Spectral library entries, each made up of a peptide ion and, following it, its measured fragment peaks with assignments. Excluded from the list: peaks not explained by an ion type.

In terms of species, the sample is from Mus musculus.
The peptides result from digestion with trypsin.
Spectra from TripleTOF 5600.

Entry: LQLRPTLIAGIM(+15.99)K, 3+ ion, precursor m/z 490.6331
BEGIN PEAKS
mz:225.126 int:27 id:b2-NH3
mz:230.151 int:55 id:y2-CH4SO
mz:242.152 int:100 id:b2
mz:294.148 int:69 id:y2
mz:464.253 int:64 id:y4
mz:471.289 int:38 id:y5-CH4SO
mz:511.341 int:52 id:b4
mz:535.291 int:89 id:y5
mz:822.522 int:61 id:b7
END PEAKS
Assignment confidence: very strong, 99%

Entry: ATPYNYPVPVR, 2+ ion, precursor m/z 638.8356
BEGIN PEAKS
mz:354.205 int:19 id:y3-NH3
mz:371.243 int:71 id:y3
mz:470.304 int:21 id:y4
mz:538.228 int:36 id:internal PYNY
mz:567.357 int:100 id:y5
mz:730.412 int:68 id:y6
mz:844.465 int:99 id:y7
mz:1104.582 int:55 id:y9
END PEAKS
Assignment confidence: very strong, 99%

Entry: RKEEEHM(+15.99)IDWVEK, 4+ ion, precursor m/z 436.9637
BEGIN PEAKS
mz:102.055 int:23 id:E immonium
mz:110.074 int:43 id:H immonium
mz:129.105 int:21 id:y1-H2O
mz:130.085 int:25 id:y1-NH3
mz:159.091 int:23 id:W immonium
mz:258.145 int:100 id:y2-H2O
mz:267.111 int:17 id:internal EH
mz:268.175 int:34 id:b2-NH3
mz:274.122 int:27 id:internal DW-CO
mz:276.160 int:58 id:y2
mz:285.207 int:29 id:b2
mz:302.114 int:37 id:internal DW
mz:375.230 int:33 id:y3
mz:396.233 int:19 id:b3-H2O
mz:397.214 int:17 id:b3-NH3
mz:414.250 int:17 id:b3
mz:543.293 int:30 id:b4
mz:561.305 int:34 id:y4
mz:655.304 int:20 id:b5-NH3
mz:672.332 int:31 id:b5
mz:676.330 int:17 id:y5
mz:809.393 int:21 id:b6
END PEAKS
Assignment confidence: very strong, 99%

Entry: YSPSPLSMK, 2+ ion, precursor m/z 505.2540
BEGIN PEAKS
mz:136.077 int:74 id:Y immonium
mz:251.102 int:28 id:b2
mz:365.184 int:59 id:y3
mz:575.331 int:100 id:y5
mz:662.367 int:50 id:y6
mz:759.405 int:97 id:y7
mz:846.449 int:33 id:y8
END PEAKS
Assignment confidence: very strong, 99%